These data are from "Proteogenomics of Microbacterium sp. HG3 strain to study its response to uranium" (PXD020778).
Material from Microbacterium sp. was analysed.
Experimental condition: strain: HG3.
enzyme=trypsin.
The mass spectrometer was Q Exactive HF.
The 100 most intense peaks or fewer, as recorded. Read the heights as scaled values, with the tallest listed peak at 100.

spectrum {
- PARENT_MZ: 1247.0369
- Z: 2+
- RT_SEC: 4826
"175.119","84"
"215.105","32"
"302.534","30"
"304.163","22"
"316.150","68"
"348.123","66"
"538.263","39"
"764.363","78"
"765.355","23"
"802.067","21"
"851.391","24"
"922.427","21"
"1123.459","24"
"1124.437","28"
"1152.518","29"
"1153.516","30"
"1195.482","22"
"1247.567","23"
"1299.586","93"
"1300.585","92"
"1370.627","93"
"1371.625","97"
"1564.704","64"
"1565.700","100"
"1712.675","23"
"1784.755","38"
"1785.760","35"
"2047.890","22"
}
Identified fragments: 175.119 (y1 +R), 304.163 (y2 +E), 538.263 (y4 +AY), 764.363 (y6 +PE), 851.391 (y7 +S), 922.427 (y8 +A), 1152.518 (y10 +TE), 1299.586 (y11 +F), 1370.627 (y12 +A), 1564.704 (y14 +GH), 215.105 (b2 +DV), 316.150 (b3 +T), 1123.459 (b10), 348.123 (int(TMD)), 1153.516 (y10 13C), 1300.585 (y11 13C), 1371.625 (y12 13C), 1565.700 (y14 13C)
Leading candidate: DVTMDFGYGHAFTEASPEAYER
Probability correct: 0.99
Modifications: none; Chemical formula: C110H153N27O38S; Calculated mass: 2492.0591 Da; Error: +0.1 ppm; Bond coverage: 12 of 21; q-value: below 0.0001; Residues the ladder does not order: D1-V2, M4-Y8, G9-H10, T13-E14, P17-E18, A19-Y20